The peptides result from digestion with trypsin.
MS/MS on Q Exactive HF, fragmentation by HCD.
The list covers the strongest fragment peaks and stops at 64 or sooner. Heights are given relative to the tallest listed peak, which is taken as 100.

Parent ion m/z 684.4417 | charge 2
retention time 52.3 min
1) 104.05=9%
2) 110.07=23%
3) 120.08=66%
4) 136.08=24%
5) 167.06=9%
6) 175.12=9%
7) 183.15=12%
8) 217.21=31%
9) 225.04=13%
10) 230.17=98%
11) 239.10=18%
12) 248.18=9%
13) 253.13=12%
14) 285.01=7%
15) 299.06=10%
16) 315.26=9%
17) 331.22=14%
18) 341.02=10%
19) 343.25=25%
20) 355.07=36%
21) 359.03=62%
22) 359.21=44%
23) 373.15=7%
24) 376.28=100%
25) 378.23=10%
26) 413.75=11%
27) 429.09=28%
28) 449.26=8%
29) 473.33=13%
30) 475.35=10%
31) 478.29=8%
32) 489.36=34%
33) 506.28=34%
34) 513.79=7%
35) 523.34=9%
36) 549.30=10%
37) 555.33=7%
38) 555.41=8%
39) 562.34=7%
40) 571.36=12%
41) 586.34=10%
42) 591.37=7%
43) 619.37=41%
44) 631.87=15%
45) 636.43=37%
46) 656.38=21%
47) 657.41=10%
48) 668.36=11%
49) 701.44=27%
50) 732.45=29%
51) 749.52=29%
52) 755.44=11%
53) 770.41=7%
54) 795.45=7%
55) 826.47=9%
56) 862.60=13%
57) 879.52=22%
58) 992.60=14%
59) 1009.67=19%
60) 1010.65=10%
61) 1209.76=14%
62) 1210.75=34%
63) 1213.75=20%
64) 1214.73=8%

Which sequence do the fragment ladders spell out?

The 2+ precursor ion, m/z 684.4417, has neutral mass 1366.869 Da.

We read the y series from the C-terminus, starting from water plus a proton (19.018):
y1 376.28: +357.26 = K(+229.16)
y2 489.36: +113.08 = L/I
y3 636.43: +147.07 = F
y4 749.52: +113.09 = L/I
y5 862.60: +113.08 = L/I
y6 1009.67: +147.07 = F
From the final y ion to the full peptide (MH+): 358.21 = E with the terminal +229.16

With a proton (1.007) as the starting point, the b ladder from the N-terminus reads:
b1 359.21: +358.20 = E with the terminal +229.16
b2 506.28: +147.07 = F
b3 619.37: +113.09 = L/I
b4 732.45: +113.08 = L/I
b5 879.52: +147.07 = F
b6 992.60: +113.08 = L/I
(MH+ - H2O) less the final b ion: 357.27 = K(+229.16)

The match is [TMT6plex]-EFIIFLK[TMT6plex] (calculated mass 1366.863 Da). The ladders do not distinguish L from I.

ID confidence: very strong, 99%
Peak identities: 376.28 -> y1+, 489.36 -> y2+, 636.43 -> y3+, 749.52 -> y4+, 862.60 -> y5+, 1009.67 -> y6+, 359.21 -> b1+, 506.28 -> b2+, 619.37 -> b3+, 732.45 -> b4+, 879.52 -> b5+, 992.60 -> b6+, 331.22 -> a1+, 478.29 -> a2+, 591.37 -> a3+, 120.08 -> F immonium, 230.17 -> tag ion